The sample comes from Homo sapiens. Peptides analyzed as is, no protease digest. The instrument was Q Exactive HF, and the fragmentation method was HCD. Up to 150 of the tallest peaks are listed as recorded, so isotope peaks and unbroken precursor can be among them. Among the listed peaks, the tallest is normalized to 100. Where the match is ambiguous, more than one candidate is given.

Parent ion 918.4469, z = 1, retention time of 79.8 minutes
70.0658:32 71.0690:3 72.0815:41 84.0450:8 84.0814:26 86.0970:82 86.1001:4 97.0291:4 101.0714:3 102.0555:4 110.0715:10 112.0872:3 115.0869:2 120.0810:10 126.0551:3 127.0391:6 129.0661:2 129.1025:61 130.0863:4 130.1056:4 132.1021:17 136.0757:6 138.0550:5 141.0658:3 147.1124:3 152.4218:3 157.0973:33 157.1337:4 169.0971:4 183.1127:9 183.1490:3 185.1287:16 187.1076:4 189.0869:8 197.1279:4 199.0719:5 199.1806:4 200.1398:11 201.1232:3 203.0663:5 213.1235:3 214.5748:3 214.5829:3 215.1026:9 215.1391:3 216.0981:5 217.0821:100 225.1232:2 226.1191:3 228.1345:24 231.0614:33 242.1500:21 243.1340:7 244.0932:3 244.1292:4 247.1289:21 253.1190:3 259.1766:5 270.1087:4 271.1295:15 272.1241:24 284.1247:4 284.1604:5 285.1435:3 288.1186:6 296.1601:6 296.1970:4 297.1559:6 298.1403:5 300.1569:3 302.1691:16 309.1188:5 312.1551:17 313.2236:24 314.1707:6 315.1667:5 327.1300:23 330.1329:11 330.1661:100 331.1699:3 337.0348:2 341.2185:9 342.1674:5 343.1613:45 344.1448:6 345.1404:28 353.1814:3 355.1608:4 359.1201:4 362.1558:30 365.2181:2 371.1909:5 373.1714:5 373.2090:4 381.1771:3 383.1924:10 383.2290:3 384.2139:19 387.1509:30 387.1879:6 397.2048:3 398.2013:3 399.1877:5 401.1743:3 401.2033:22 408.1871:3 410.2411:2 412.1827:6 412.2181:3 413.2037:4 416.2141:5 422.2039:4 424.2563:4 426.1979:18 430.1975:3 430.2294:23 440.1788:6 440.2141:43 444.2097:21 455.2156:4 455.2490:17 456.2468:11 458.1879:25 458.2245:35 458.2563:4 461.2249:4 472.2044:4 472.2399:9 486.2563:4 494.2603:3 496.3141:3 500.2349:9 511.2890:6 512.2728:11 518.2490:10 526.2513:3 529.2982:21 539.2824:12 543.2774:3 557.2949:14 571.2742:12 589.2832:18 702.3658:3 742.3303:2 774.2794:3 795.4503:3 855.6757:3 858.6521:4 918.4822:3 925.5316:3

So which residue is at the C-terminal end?
L/I, that is, leucine or isoleucine.

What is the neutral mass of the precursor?
Computed: 917.440 Da. Method: (m/z − 1.00728) × 1.

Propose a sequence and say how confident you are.
SEIAGVDDL (firm)

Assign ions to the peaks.
72.08 V immonium, 84.05 E-H2O immonium, 86.10 L/I immonium, 102.06 E immonium, 132.10 y1, 189.09 a2, 217.08 b2, 228.13 int. AGV, 242.15 int. IAG, 247.13 y2, 272.12 int. GVD, 296.16 int. EIA-H2O, 302.17 a3, 314.17 int. EIA, 330.17 b3, 331.17 b3+i, 341.22 int. IAGV, 343.16 int. AGVD, 344.14 y3-H2O, 362.16 y3, 371.19 int. EIAG, 373.21 a4, 383.19 b4-H2O, 387.15 int. GVDD, 401.20 b4, 430.23 a5, 440.21 b5-H2O, 458.22 b5, 461.22 y4, 500.23 y5-H2O, 518.25 y5, 529.30 a6, 539.28 b6-H2O, 557.29 b6, 571.27 y6-H2O, 589.28 y6, 702.37 y7

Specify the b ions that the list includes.
b2, b3, b4, b5 and b6.

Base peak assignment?
The peak at m/z 330.1661 is assigned to b3, which represents the first 3 residues (SEI), charge 1+.